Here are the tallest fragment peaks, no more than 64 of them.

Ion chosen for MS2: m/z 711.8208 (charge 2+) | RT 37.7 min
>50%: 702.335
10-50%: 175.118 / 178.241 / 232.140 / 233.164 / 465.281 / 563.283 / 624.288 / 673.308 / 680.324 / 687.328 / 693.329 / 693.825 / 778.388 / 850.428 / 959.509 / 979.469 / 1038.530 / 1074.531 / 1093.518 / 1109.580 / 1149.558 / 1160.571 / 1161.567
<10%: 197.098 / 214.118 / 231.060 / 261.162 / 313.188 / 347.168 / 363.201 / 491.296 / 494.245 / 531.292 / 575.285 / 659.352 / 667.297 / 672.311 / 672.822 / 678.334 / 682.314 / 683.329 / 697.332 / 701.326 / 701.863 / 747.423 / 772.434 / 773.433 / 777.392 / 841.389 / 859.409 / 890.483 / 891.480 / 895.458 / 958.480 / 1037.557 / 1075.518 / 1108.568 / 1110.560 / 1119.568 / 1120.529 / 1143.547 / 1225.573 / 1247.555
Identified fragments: 175.118: y1; 850.428: y7; 680.324: y5; 1093.518: y9; 979.469: y8; 494.245: y4; 231.060: b2; 363.201: y3; 1075.518: y9-H2O
First choice: DDVNEGLWMSTR
Probability correct: 0.99
Close rivals: nothing close
Monoisotopic mass: 1421.6245 Da; Matched intensity: 17%; Bond coverage: 8 of 11; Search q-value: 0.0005; Protein match: Uncharacterized protein (I4F81_002242, A0ACC3BPU9); Protein positions: 348-359; Measured neutral mass: 1421.627 Da; Residues whose order the peaks leave open: G6-L7, S10-T11

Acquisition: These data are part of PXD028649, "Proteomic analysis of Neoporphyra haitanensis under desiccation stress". The sample was prepared from Pyropia haitanensis. The protease here was trypsin. Fragmentation: HCD; instrument: Orbitrap Fusion Lumos.